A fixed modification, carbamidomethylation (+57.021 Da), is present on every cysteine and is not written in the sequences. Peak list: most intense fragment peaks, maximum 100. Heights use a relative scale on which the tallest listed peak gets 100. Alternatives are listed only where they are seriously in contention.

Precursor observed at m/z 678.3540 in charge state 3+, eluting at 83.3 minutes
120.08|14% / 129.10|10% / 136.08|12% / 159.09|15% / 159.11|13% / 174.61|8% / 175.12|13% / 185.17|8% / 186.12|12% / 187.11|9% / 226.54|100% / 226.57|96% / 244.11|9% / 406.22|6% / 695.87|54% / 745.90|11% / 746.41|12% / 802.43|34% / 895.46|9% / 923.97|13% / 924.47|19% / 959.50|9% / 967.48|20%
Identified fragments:
y11²⁺ 695.87
y13²⁺ 802.43
y16²⁺ 967.48
y15²⁺ isotope 924.47
imm. W 159.09
a2 159.11
y15²⁺ 923.97
y1 175.12
imm. Y 136.08
b2 187.11
y14²⁺ 895.46
Ranking: {"VSGWNVPYSIVEEELRR": 0.90}
Modified residues: none
Molecular formula: C91H141N25O28
Calculated monoisotopic mass: 2032.0378 Da
Matched intensity: 42%
Bonds covered: 6 of 16

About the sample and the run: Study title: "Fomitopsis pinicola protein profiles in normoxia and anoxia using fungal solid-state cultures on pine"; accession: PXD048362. The sample derives from Fomitopsis pinicola. Digestion enzyme: trypsin. What were the spectra measured on? Orbitrap Exploris 480.